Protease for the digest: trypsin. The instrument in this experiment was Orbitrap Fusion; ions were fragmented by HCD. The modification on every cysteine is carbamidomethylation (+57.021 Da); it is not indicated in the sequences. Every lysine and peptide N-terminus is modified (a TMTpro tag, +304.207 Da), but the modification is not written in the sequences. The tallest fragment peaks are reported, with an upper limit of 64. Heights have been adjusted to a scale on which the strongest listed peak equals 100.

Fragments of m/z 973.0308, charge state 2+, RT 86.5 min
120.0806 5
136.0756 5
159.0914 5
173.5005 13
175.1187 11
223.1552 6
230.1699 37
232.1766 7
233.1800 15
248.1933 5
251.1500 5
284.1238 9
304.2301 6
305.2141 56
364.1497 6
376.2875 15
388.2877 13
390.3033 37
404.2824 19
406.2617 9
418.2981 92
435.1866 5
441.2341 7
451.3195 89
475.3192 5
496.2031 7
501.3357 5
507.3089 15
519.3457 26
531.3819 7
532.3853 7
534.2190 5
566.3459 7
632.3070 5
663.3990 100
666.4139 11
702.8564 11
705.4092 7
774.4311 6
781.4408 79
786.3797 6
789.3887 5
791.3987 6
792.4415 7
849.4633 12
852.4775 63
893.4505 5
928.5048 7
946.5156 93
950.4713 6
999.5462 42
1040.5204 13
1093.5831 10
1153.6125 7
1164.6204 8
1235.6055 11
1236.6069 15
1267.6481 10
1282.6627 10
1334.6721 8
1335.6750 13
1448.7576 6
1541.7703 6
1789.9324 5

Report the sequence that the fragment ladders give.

The 2+ precursor at m/z 973.0308 corresponds to a neutral mass of 1944.047 Da.

y series | from C-terminus | start H2O + H+ (19.018):
y1 451.3195: +432.3017 = K(+304.21)
y2 566.3459: +115.0264 = D
y3 663.3990: +97.0531 = P
y4 792.4415: +129.0425 = E
y5 849.4633: +57.0218 = G
y6 946.5156: +97.0523 = P
y7 1093.5831: +147.0675 = F
y8 1164.6204: +71.0373 = A
From the last y ion to the intact peptide (MH+): 780.43 = a gap, left open

The b ions, taken from the N-terminus, build up from a proton (1.007):
b1 418.2981: +417.2908 = L/I with the terminal +304.21
b2 519.3457: +101.0476 = T
b3 666.4139: +147.0682 = F
b4 781.4408: +115.0269 = D
b5 852.4775: +71.0367 = A
b6 999.5462: +147.0687 = F
b8 1153.6125: +154.0663 = a gap, perhaps G + P
b9 1282.6627: +129.0502 = E
Between the last b ion and the whole peptide (MH+ - H2O): 644.38 = a gap, left open

Spectrum assigned to ITFDAFPGEPDK (calc. 1944.049 Da). The ladders do not distinguish L from I.

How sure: confident
Fragment annotation: 120.0806 [imm. F]; 284.1238 [int PGE]; 305.2141 [whole tag]; 364.1497 [int TFD]; 390.3033 [a1]; 418.2981 [b1]; 435.1866 [int TFDA]; 451.3195 [y1]; 496.2031 [int PGEPD]; 501.3357 [b2-H2O]; 519.3457 [b2]; 566.3459 [y2]; 663.3990 [y3]; 666.4139 [b3]; 774.4311 [y4-H2O]; 781.4408 [b4]; 792.4415 [y4]; 849.4633 [y5]; 852.4775 [b5]; 928.5048 [y6-H2O]; 946.5156 [y6]; 999.5462 [b6]; 1093.5831 [y7]; 1153.6125 [b8]; 1164.6204 [y8]; 1282.6627 [b9]